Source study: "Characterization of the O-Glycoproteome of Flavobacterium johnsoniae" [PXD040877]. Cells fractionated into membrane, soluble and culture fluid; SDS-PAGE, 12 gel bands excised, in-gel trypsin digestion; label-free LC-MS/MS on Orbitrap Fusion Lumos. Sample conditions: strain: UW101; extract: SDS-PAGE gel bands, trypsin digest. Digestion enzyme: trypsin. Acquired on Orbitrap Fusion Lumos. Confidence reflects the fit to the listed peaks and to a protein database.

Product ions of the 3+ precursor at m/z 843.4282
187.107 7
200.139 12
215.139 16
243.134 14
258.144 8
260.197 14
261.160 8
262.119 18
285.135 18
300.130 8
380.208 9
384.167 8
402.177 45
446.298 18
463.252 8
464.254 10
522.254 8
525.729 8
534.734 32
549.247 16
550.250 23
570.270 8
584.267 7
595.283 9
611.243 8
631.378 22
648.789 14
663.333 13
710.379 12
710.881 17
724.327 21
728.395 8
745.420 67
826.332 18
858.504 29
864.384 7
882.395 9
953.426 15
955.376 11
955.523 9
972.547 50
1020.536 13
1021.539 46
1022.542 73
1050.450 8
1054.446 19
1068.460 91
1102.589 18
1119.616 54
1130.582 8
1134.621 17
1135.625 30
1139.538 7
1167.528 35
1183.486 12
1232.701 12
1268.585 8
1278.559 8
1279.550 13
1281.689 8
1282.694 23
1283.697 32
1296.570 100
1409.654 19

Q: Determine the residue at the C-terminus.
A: K (lysine).

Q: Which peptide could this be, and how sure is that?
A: IETNHEGTADVEIFNINGQSVLK [99%]

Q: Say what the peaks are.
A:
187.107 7 int. SV
200.139 12 unassigned
215.139 16 a2
243.134 14 b2
258.144 8 unassigned
260.197 14 y2
261.160 8 int. IF
262.119 18 int. FN
285.135 18 unassigned
300.130 8 int. NGQ
380.208 9 unassigned
384.167 8 unassigned
402.177 45 unassigned
446.298 18 y4
463.252 8 unassigned
464.254 10 unassigned
522.254 8 unassigned
525.729 8 b10-18^2
534.734 32 b10^2
549.247 16 unassigned
550.250 23 unassigned
570.270 8 unassigned
584.267 7 b11^2
595.283 9 b5
611.243 8 unassigned
631.378 22 y6
648.789 14 b12^2
663.333 13 unassigned
710.379 12 unassigned
710.881 17 unassigned
724.327 21 b6
728.395 8 y7-17
745.420 67 y7
826.332 18 unassigned
858.504 29 y8
864.384 7 b8-18
882.395 9 b8
953.426 15 b9
955.376 11 unassigned
955.523 9 y9-17
972.547 50 y9
1020.536 13 unassigned
1021.539 46 unassigned
1022.542 73 unassigned
1050.450 8 b10-18
1054.446 19 unassigned
1068.460 91 b10
1102.589 18 y10-17
1119.616 54 y10
1130.582 8 unassigned
1134.621 17 unassigned
1135.625 30 unassigned
1139.538 7 a11
1167.528 35 b11
1183.486 12 unassigned
1232.701 12 y11
1268.585 8 unassigned
1278.559 8 b12-18
1279.550 13 b12-17
1281.689 8 unassigned
1282.694 23 unassigned
1283.697 32 unassigned
1296.570 100 b12
1409.654 19 b13